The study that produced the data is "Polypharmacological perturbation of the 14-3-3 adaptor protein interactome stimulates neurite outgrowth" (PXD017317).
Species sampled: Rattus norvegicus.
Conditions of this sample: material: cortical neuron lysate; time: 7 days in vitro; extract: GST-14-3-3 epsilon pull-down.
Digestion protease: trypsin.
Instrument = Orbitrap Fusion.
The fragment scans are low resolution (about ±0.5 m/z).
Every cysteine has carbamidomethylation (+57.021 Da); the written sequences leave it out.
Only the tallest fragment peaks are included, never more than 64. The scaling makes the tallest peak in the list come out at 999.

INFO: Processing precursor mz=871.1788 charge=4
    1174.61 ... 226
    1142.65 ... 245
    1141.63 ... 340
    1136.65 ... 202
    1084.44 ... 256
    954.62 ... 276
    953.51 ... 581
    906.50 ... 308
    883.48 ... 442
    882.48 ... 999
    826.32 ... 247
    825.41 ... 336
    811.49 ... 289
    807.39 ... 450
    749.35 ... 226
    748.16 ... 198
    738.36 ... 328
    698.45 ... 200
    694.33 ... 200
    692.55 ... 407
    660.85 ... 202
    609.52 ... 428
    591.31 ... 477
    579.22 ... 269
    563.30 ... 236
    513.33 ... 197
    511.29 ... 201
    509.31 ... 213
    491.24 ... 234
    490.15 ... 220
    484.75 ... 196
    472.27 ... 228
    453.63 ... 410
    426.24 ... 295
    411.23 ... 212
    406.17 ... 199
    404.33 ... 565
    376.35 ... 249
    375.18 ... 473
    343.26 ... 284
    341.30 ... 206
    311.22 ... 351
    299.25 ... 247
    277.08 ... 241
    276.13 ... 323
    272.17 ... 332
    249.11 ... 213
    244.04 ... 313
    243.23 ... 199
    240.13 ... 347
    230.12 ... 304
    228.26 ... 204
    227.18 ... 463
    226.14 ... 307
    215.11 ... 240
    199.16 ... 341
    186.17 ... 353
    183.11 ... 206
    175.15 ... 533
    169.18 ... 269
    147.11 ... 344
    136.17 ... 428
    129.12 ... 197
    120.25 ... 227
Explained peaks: 175.15 = y1, 375.18 = y3, 490.15 = y4, 591.31 = y5, 738.36 = y6, 825.41 = y7, 882.48 = y8, 953.51 = y9, 1084.44 = y10, 1141.63 = y11, 186.17 = b2, 299.25 = b3, 472.27 = y4-H2O, 169.18 = b2-NH3, 411.23 = b4-NH3, 120.25 = immonium F, 883.48 = y8 isotope, 954.62 = y9 isotope, 1142.65 = y11 isotope
Matches:
1) ANLEAFTADKDVAITNDKPAAAIGMAGSFTDAER | probable, 90%
Mods: none
Chemical formula: C149H237N41O53S
Calculated monoisotopic mass: 3480.6831 Da
Bond coverage: 12 of 33
Protein: Kinesin-1 heavy chain (Kif5b, Q2PQA9)
Protein positions: 385-418
Organism: Rattus norvegicus
Neutral mass: 3480.686 Da
Stretches of unproven order: A1-N2, E4-I23, A32-E33